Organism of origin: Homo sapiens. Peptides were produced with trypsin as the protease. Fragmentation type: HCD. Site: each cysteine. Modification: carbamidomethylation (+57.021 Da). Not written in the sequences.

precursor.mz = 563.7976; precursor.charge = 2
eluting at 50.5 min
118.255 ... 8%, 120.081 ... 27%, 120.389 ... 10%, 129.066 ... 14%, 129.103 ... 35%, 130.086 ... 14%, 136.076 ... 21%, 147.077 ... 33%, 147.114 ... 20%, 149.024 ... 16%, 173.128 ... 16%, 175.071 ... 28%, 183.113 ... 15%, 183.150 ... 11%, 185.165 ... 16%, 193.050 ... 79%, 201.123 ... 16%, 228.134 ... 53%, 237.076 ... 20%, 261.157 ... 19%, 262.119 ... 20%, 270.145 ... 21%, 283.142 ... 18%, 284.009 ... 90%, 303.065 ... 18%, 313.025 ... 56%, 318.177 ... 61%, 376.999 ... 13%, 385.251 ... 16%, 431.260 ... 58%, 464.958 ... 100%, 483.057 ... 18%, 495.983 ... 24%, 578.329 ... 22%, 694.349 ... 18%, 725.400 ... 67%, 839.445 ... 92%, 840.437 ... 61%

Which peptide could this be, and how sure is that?
SSLNFFLGNK - 0.99

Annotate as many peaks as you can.
- y7, 839.445
- y6, 725.400
- y3, 318.177
- y4, 431.260
- y1-H2O, 129.103
- a2, 147.077
- b2, 175.071
- imm(F), 120.081
- y5, 578.329
- b3-H2O, 270.145
- y1, 147.114
- y2, 261.157
- y1-NH3, 130.086